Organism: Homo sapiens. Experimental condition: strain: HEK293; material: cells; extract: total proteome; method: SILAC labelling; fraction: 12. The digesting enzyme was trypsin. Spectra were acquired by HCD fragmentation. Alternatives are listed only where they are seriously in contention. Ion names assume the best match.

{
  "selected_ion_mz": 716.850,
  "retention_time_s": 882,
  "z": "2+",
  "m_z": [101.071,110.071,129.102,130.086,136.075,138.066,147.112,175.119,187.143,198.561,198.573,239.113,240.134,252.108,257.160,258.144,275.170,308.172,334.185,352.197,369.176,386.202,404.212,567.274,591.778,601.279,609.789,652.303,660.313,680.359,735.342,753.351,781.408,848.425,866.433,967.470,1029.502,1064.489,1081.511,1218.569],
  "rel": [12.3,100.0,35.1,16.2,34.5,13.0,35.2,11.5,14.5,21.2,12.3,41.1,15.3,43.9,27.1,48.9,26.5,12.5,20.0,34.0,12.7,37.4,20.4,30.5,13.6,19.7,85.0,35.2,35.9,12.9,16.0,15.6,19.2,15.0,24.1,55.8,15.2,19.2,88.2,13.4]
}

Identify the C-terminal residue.
K (lysine).

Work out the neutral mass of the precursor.
In daltons, 1431.685, from (m/z − 1.00728) × 2.

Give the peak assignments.
y1 +K	147.112
y2 +Q	275.170
y3 +E	404.212
y4 +Y	567.274
y5 +L	680.359
y6 +T	781.408
y8 +GE	967.470
y9 +N	1081.511
y10 +H	1218.569
y10++	609.789
y11++ +T	660.313
b3 +ITH	352.197
b6 +NGE	652.303
b7 +T	753.351
b8 +L	866.433
b9 +Y	1029.502
y1-H2O	129.102
y1-NH3	130.086
y2-H2O	257.160
y2-NH3	258.144
y3-H2O	386.202
y9-NH3	1064.489
y10-NH3++	601.279
b3-H2O	334.185
b7-H2O	735.342
b8-H2O	848.425
a2	187.143
internal TH	239.113
internal HN	252.108
imm(Q)	101.071
imm(H)	110.071
imm(Y)	136.075

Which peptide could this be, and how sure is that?
ITHNGETLYEQK (0.90)

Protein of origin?
Zinc finger protein 121 (ZNF121, P58317), residues 108 to 119.

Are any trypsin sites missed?
Zero.

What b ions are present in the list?
b3, b6, b7, b8 and b9.